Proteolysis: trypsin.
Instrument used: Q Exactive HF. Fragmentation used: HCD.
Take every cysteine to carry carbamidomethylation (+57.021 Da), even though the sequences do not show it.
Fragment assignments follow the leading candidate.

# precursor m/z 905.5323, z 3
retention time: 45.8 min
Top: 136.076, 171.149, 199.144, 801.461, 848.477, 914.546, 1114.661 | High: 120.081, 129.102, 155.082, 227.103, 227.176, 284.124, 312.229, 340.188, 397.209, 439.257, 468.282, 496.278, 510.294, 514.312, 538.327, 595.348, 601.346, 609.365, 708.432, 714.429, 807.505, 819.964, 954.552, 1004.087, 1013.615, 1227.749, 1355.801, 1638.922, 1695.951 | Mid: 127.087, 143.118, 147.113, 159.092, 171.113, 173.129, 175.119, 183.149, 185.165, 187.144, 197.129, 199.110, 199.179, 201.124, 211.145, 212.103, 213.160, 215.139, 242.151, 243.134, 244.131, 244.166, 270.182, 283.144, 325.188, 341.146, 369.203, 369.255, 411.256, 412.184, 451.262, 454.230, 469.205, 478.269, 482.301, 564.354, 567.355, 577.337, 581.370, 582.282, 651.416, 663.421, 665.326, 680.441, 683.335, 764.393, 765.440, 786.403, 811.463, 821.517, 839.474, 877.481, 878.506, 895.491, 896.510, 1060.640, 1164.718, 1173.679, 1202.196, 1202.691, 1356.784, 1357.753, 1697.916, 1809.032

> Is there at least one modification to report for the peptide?
None.

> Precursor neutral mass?
Neutral mass = 3 × (m/z − 1.00728) = 2713.575 Da.

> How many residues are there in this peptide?
Residue count: 27.

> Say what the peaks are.
127.087 is int. GP-CO | 129.102 is y(1)-H2O | 143.118 is int. LG-CO | 147.113 is y(1) | 155.082 is int. GP | 171.113 is int. LG | 171.149 is a(2) | 173.129 is int. TV-CO | 185.165 is int. VL-CO | 187.144 is int. LT-CO | 197.129 is int. LT-H2O | 199.110 is int. PE-CO | 199.144 is b(2) | 201.124 is int. TV | 212.103 is int. GPG | 213.160 is int. VL | 215.139 is int. LT | 227.103 is int. PE | 242.151 is int. QL | 243.134 is int. EL | 244.166 is y(2) | 270.182 is int. VLG | 284.124 is int. GPE | 312.229 is b(3) | 325.188 is int. LGPG | 340.188 is int. PEL | 341.146 is int. GPGE | 369.255 is b(4) | 397.209 is int. LGPE | 412.184 is int. PGEQ | 439.257 is int. PELV | 514.312 is y(5) | 538.327 is int. PELVV | 567.355 is a(6) | 577.337 is b(6)-H2O | 595.348 is b(6) | 601.346 is y(6) | 680.441 is a(7) | 708.432 is b(7) | 714.429 is y(7) | 801.461 is y(8) | 807.505 is b(8) | 819.964 is y(16)^2 | 839.474 is y(17)-H2O^2 | 848.477 is y(17)^2 | 896.510 is y(18)-NH3^2 | 914.546 is y(9) | 954.552 is y(19)^2 | 1004.087 is y(20)^2 | 1013.615 is y(10) | 1060.640 is y(21)^2 | 1114.661 is y(11) | 1173.679 is y(23)^2 | 1202.196 is y(24)^2 | 1202.691 is y(24)^2 iso1 | 1227.749 is y(12) | 1355.801 is y(13) | 1638.922 is y(16) | 1695.951 is y(17) | 1809.032 is y(18)

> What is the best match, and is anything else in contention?
VVLGPELVVLGPGEQLTVLSLSGGRPK, 99%

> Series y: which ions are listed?
y1, y2, y5, y6, y7, y8, y9, y10, y11, y12, y13, y16, y17, y18, y19, y20, y21, y23 and y24.

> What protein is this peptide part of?
Major vault protein (MVP, Q5ZMI4), residues 481 to 507.